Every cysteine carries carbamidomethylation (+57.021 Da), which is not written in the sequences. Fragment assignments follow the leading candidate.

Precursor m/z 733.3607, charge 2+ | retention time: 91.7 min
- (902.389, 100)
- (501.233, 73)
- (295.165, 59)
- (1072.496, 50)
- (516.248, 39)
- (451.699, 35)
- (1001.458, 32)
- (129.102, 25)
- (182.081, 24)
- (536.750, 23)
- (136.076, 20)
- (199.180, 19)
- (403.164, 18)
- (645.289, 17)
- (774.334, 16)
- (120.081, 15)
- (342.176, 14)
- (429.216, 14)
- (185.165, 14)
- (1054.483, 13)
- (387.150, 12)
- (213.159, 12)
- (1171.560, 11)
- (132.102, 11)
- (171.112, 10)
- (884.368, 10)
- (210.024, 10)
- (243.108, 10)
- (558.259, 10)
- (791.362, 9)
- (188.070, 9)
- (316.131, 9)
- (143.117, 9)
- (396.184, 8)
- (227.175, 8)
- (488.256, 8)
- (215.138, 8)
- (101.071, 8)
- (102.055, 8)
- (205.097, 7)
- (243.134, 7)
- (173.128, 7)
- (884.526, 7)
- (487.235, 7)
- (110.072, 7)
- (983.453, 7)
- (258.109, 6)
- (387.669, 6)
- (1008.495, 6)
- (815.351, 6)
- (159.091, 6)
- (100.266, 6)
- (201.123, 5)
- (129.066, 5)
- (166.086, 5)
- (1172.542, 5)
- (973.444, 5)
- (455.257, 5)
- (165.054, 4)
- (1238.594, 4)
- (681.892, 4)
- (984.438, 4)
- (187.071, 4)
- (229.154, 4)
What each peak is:
y1 +Y 182.081
y2 +I 295.165
b4 403.164
b5 +I 516.248
b6 +E 645.289
b7 +E 774.334
b8 +Q 902.389
b9 +V 1001.458
b10 +A 1072.496
b11 +V 1171.560
b9-H2O 983.453
b9-NH3 984.438
b10-CH4SO 1008.495
b10-H2O 1054.483
a5 488.256
int(VA-CO) 143.117
int(VA) 171.112
int(VI-CO) 185.165
int(VI) 213.159
int(IE-CO) 215.138
int(IE) 243.134
int(EQ) 258.109
int(PM(ox)A) 316.131
int(EEQ) 387.150
int(PM(ox)AI) 429.216
int(PM(ox)AIE) 558.259
Imm-Q 101.071
Imm-E 102.055
Imm-Y 136.076
Matches: {"SPM(ox)AIEEQVAVIY": 0.90}
Mods: oxidation on M3 | Error: -6.9 ppm | Share of listed intensity explained: 59% | Backbone bonds with an ion: 9 of 12 | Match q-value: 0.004 | Protein: ATP synthase F(1) complex subunit alpha, mitochondrial (ATP5F1A, P25705) | Protein positions: 477-489 | Observed mass: 1464.707 Da | Residues the ladder does not order: S1-A4

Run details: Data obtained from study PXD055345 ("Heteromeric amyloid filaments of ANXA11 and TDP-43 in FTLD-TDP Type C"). Sample source (organism): Homo sapiens. Conditions of this sample: material: prefrontal cortex, sarkosyl-insoluble filament extract; clinical group: FTLD-TDP type C; extract: sarkosyl-insoluble, chymotrypsin digest; fraction: 2. Digestion of the proteins employed chymotrypsin. Mass spectrometer Q Exactive Plus, fragmentation HCD.